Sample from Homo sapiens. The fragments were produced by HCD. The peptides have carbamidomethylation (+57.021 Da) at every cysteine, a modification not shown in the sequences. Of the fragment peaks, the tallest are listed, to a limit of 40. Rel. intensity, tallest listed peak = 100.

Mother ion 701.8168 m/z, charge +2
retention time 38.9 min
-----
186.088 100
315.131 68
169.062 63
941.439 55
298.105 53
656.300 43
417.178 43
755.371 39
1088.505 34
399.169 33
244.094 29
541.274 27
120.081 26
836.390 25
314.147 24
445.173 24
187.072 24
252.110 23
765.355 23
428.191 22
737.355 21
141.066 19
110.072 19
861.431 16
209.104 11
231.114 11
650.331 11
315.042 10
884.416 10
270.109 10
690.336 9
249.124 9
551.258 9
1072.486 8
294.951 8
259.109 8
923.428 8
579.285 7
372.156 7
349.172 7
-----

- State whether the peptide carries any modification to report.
  No.

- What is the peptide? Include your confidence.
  {"ANEFGEVDLNHAS": 0.99}

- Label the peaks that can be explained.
  186.09: b(2)
315.13: b(3)
169.06: b(2)-NH3
941.44: y(9)
298.11: b(3)-NH3
656.30: y(6)
755.37: y(7)
1088.51: y(10)
244.09: NE internal
541.27: y(5)
120.08: imm F
314.15: y(3)
445.17: b(4)-NH3
187.07: GE internal
252.11: NH internal
428.19: y(4)
737.36: y(7)-H2O
110.07: imm H
209.10: HA internal
884.42: y(8)
923.43: y(9)-H2O

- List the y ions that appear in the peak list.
  y3, y4, y5, y6, y7, y8, y9 and y10.

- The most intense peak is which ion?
  It is b(2) at m/z 186.088: the first 2 residues (AN), charge 1+.

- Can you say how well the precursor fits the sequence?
  The mass error is +2.1 ppm, as the calculated m/z is 701.8153.

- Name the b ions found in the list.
  b2 and b3.